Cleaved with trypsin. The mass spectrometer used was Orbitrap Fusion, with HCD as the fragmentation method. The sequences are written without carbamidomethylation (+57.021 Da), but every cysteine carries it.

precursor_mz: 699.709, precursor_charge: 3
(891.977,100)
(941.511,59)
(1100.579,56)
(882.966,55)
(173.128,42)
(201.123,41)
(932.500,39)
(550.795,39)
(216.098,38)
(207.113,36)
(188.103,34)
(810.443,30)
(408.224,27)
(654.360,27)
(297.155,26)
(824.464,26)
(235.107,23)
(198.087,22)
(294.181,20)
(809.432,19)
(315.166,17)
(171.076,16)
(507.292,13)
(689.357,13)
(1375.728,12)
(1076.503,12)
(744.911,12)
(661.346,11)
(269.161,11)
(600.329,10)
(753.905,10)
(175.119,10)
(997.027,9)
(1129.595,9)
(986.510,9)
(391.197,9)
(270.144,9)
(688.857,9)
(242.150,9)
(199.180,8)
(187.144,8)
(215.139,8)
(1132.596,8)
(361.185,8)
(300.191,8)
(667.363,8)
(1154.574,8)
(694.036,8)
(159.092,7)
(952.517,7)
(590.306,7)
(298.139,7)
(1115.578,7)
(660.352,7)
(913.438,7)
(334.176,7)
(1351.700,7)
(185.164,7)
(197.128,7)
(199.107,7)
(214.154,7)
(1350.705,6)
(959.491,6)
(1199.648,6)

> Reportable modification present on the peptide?
No reportable modification.

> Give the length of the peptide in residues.
Residue count: 18.

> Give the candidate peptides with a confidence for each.
NTVYLRPETAQGIFVNFK, high, 99%

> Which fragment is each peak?
- 188.10: a2+
- 198.09: b2-H2O+
- 216.10: b2+
- 294.18: y2+
- 297.16: b3-H2O+
- 298.14: b3-NH3+
- 315.17: b3+
- 361.19: int. FVN
- 391.20: y3-NH3+
- 408.22: y3+
- 507.29: y4+
- 654.36: y5+
- 694.04: prec-NH3+++
- 753.91: y13++
- 810.44: y14++
- 824.46: y7+
- 882.97: y15-H2O++
- 891.98: y15++
- 932.50: y16-H2O++
- 941.51: y16++
- 952.52: y8+
- 1350.71: y12+
- 1351.70: y12+ isotope
Likely interfering peptide: SIVPTELGEIVDK, charge 2, m/z 700.39; its peaks: b2+ 201.12, b3+ 300.19, y6+ 660.35, y10+ 1100.58, y11+ 1199.65